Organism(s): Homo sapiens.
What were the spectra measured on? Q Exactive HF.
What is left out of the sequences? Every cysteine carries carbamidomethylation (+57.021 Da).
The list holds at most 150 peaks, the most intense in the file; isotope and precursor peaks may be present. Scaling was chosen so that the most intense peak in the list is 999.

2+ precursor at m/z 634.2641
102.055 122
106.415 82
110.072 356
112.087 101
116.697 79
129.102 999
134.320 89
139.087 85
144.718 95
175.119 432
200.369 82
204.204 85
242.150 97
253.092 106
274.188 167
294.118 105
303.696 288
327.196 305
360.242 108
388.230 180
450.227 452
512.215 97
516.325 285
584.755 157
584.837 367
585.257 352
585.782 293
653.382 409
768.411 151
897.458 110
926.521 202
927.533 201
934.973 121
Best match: unidentified